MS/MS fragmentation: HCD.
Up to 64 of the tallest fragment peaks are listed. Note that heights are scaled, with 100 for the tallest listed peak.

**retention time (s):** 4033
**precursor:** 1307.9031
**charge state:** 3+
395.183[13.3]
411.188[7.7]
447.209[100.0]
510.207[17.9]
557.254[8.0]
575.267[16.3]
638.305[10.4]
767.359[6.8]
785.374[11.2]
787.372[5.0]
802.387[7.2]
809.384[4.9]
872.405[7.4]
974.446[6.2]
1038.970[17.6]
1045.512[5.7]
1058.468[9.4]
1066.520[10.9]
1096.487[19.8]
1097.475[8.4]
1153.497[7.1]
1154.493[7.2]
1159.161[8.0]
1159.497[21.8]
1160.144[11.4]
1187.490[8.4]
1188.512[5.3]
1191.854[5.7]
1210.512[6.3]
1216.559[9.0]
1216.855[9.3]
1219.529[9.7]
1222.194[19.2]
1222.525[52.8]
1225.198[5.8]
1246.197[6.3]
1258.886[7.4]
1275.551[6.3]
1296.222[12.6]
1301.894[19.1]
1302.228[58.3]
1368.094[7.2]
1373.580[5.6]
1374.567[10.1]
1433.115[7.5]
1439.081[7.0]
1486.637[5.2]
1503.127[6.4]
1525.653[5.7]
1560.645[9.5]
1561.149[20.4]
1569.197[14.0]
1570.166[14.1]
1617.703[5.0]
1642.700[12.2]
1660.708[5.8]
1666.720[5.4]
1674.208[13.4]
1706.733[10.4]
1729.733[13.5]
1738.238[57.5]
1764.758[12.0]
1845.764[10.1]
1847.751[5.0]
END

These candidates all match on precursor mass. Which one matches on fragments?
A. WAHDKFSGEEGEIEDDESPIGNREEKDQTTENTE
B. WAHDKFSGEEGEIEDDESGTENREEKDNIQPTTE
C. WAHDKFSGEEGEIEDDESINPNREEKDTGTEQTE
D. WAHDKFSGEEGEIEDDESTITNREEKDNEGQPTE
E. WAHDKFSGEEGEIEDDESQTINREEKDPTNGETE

The answer is B.

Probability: 99%
Fragment assignments:
b3: 395.18
y4: 447.21
b4: 510.21
y5-H2O: 557.25
y5: 575.27
b5: 638.31
b6-H2O: 767.36
b6: 785.37
y13++: 787.37
y7: 802.39
b7: 872.41
y17++: 974.45
y18++: 1038.97
y9: 1045.51
b9: 1058.47
y19++: 1096.49
b10: 1187.49
y32+++: 1222.19
y32+++ iso1: 1222.53
parent-H2O+++: 1301.89
parent-NH3+++: 1302.23
y24++: 1368.09
b12: 1373.58
b24++: 1374.57
b25++: 1439.08
b13: 1486.64
b26++: 1503.13
y27++: 1525.65
b27++: 1560.65
b27++ iso1: 1561.15
y29++: 1642.70
b29++: 1674.21
y30++: 1706.73
b30-NH3++: 1729.73
b30++: 1738.24
b16: 1845.76